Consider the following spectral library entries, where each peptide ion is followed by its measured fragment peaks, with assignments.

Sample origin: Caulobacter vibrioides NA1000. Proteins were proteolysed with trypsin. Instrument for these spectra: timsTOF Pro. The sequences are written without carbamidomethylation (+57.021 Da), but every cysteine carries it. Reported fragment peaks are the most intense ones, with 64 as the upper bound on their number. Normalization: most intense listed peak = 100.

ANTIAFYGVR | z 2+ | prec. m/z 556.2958
226.082 2
246.117 3
269.122 9 b3-H2O+
269.136 2
285.116 6
287.136 9 b3+
290.097 4
311.162 2
311.178 3
331.206 7 y3+
335.174 2
337.183 2
340.161 3
354.211 4
355.194 3
358.171 4
369.689 2
371.152 2
382.204 6 b4-H2O+
383.187 3 b4-NH3+
398.200 2
400.214 4 b4+
403.191 2
422.654 2
423.234 3
446.733 2
452.285 2
453.255 3
454.229 2 b5-NH3+
457.230 4
460.219 3
475.222 3
482.215 2
488.204 2
494.269 17 y4+
494.282 3
524.771 4
540.251 2
602.248 2
610.221 2
629.216 3
641.336 34 y5+
641.358 3
695.362 3 y6-NH3+
699.361 4
712.376 100 y6+
712.418 3
713.338 12
715.314 6
738.277 2
744.451 4
754.262 4
794.452 2
812.370 2
825.459 31 y7+
829.402 7
869.441 3
884.294 3
926.462 3
926.508 22 y8+
936.494 5
941.466 3
997.396 6
1021.537 5
Confidence in the match: 99%

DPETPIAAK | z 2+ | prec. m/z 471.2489
213.084 9 b2+
225.138 12
253.097 14
282.175 14
289.182 17 y3+
297.628 11
309.647 11
314.132 10 a3+
323.163 14
338.132 14
341.123 10
342.130 12 b3+
365.215 9 y7++
366.175 10
367.155 11
372.209 15
375.666 11
379.157 13
380.141 11
398.152 20
398.714 12
402.260 11
413.736 12 y8++
414.249 12
423.726 14
424.219 23
463.191 10
466.205 10
481.308 13
482.295 9 y5-NH3+
485.235 26
499.323 59 y5+
500.194 10
519.685 16
533.200 9
567.250 17
582.359 22 y6-H2O+
588.213 10
590.277 9
591.301 11
600.262 52
600.345 11
600.370 100 y6+
601.397 9
605.243 11
606.218 11
630.217 12
646.273 14
647.228 11
652.336 17
664.282 11
681.239 10
693.386 10
711.397 30 y7-H2O+
713.348 16
729.416 45 y7+
740.365 9
744.338 9
783.431 9
809.361 11
826.446 10
826.467 22 y8+
827.461 75
828.380 11
Confidence in the match: 99%

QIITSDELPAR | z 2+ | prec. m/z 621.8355
197.148 19
242.151 17 b2+
242.173 16
293.105 17
325.145 12
327.192 13
337.213 10
355.232 12 b3+
384.113 10
403.188 13
414.199 29
432.164 11
439.251 10 b4-NH3+
441.211 10
442.096 17
445.228 13
456.286 20 b4+
462.217 12
472.735 18
477.674 13
483.224 12
498.718 11
512.250 14
514.216 14
515.247 11
519.241 19
529.707 13
532.232 15
534.711 16
538.754 11
540.302 11
549.313 15
558.646 13
561.301 13
562.815 10
574.233 13
590.281 11
595.981 15
597.311 12
608.306 15
609.236 13
612.829 40 p-H2O++
613.327 47 p-NH3++
613.841 41
614.244 31
615.376 11
624.250 32
627.312 14
640.334 34 b6-H2O+
645.361 11
660.992 24
672.339 18
700.356 18 y6+
704.341 14
759.401 26
766.223 11
773.307 18
787.387 23 b7+
797.342 21
797.370 14
873.417 11
888.440 100 y8+
1001.526 67 y9+
1005.365 15
Confidence in the match: 99%

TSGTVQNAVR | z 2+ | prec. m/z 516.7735
228.094 3 b3-H2O+
238.117 3
246.107 3 b3+
259.146 3
265.129 3
267.108 4
274.178 7
274.186 6 y2+
292.130 4
299.171 3
301.149 6
309.151 2
311.135 5
329.143 16 b4-H2O+
345.221 4 y3+
364.133 4
367.197 3
392.205 3
393.703 3
394.218 3 y7++
394.725 5
400.219 5
410.206 4
413.733 3 y8-H2O++
428.211 4 b5-H2O+
435.224 4
446.208 3
454.224 3
457.233 5
457.746 6 y9-NH3++
459.263 25 y4+
461.189 3
463.232 3
465.727 4
466.259 6 y9++
469.243 3
476.753 9
477.207 3
485.754 11
507.241 3
507.767 10 p-H2O++
509.726 3
525.299 3
527.228 3
539.243 3
570.295 4 y5-NH3+
587.324 100 y5+
674.322 3
686.395 68 y6+
728.363 3
769.427 9 y7-H2O+
784.411 3
787.444 21 y7+
824.401 4
826.449 7 y8-H2O+
827.434 6 y8-NH3+
827.449 10
844.462 86 y8+
931.492 3 y9+
932.463 4
932.496 13
941.483 4
994.487 31
996.531 10
Confidence in the match: 99%

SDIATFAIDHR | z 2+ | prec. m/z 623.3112
203.072 9
221.138 6
249.134 5
253.086 5
256.093 9
286.176 10 internal-IAT
312.178 12 y2+
313.173 5
316.150 26 b3+
316.173 8
367.227 5
375.148 6
387.181 13
387.189 12 b4+
391.193 8
401.200 5 internal-DIAT
426.210 6
427.201 8 y3+
429.208 8
430.224 5 y7++
431.197 5
433.208 6
457.238 10 y8-NH3++
460.240 8 a5+
470.220 18 b5-H2O+
479.763 6
488.231 25 b5+
513.276 5 y9-H2O++
513.776 6 y9-NH3++
529.237 5
532.250 5
540.286 31 y4+
549.241 10
557.191 6
572.288 5
572.633 5
575.239 5
589.299 5
602.843 6
603.307 5
605.322 8
611.323 80 y5+
614.327 5
617.289 6 b6-H2O+
635.308 11 b6+
688.324 6 b7-H2O+
706.338 13 b7+
758.395 81 y6+
788.389 5
839.428 11
859.441 70 y7+
860.433 8
860.469 6
864.403 28
915.443 6
921.409 5
930.473 99 y8+
930.511 8
952.440 6
1000.571 5
1022.484 30
1227.608 37
1245.619 100 p+
1247.660 21
Confidence in the match: 99%